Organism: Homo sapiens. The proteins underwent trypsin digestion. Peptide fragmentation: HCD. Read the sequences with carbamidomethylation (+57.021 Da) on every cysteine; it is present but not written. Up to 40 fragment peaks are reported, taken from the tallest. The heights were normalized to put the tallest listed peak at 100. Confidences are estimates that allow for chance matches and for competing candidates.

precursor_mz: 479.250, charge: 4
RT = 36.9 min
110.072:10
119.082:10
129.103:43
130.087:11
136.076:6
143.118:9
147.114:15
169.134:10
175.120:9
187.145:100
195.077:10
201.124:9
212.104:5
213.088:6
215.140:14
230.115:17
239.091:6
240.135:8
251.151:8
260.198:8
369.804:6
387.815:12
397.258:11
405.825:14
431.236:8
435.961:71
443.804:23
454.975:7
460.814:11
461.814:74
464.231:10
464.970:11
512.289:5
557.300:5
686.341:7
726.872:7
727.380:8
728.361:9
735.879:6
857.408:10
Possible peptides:
1. TLTQEVEKKESEDHLK (confidence 0.99)
PTMs: none
Calculated monoisotopic mass: 1912.9742 Da
Explained intensity: 42%
Backbone bonds with an ion: 9 of 15
From protein: ETS-related transcription factor Elf-1 (ELF1, P32519)
Position in protein: 564-579
Taxon: Homo sapiens
Residues the ladder does not order: T1-L2, T3-Q4, E5-E7, S11-E12
Peak identities:
147.114 y1
260.198 y2
397.258 y3
512.289 y4
728.361 y6
857.408 y7
557.300 y9²⁺
735.879 y12²⁺
215.140 b2
129.103 y1-H2O
130.087 y1-NH3
726.872 y12-H2O²⁺
187.145 a2
110.072 imm. H
727.380 y12-H2O²⁺ iso1